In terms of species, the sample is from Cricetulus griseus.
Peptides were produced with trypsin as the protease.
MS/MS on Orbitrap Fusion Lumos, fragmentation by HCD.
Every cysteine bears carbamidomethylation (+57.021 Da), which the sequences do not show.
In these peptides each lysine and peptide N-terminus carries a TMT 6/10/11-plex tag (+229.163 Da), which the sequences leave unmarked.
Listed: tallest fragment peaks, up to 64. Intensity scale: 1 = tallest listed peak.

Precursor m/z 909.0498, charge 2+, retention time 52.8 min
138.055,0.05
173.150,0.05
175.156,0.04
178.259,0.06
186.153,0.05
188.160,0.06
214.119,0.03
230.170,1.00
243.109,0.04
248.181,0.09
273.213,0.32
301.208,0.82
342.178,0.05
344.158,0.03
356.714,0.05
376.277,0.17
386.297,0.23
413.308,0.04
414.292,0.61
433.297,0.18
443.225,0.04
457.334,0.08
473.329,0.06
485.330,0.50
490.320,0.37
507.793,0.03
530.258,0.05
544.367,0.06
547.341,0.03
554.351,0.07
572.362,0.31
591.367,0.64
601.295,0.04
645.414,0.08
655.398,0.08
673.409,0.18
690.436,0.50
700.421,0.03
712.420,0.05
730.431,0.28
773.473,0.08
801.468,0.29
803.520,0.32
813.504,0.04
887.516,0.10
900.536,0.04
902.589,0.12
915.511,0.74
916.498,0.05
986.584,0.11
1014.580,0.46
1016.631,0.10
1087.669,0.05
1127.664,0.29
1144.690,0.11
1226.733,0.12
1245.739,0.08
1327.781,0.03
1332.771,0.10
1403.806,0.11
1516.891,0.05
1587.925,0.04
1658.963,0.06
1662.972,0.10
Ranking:
- AIASTGANVIVTGGK [99%]
Modified residues: only the fixed ones
Chemical formula: C74[13C]8H143N19[15N]2O24
Calculated monoisotopic mass: 1816.0824 Da
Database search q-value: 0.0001
Stretches of unproven order: none
Fragment annotation: 230.170 = whole tag, 301.208 = b1, 915.511 = b8, 591.367 = y4, 414.292 = b2, 690.436 = y5, 485.330 = b3, 1014.580 = b9, 490.320 = y3, 803.520 = y6, 273.213 = a1, 572.362 = b4, 1127.664 = b10, 801.468 = b7, 730.431 = b6, 386.297 = a2, 433.297 = y2, 673.409 = b5, 376.277 = y1, 1226.733 = b11, 902.589 = y7, 1144.690 = y10, 986.584 = a9, 1403.806 = y13, 1016.631 = y8, 1332.771 = y12, 887.516 = a8, 773.473 = a7, 1245.739 = y11, 457.334 = a3, 645.414 = a5, 655.398 = b5-H2O, 554.351 = b4-H2O, 544.367 = a4, 1087.669 = y9, 712.420 = b6-H2O, 342.178 = int GANV, 1516.891 = y14, 900.536 = prec-NH3^2+, 243.109 = int GAN, 214.119 = int NV, 1327.781 = b12, 344.158 = int TGAN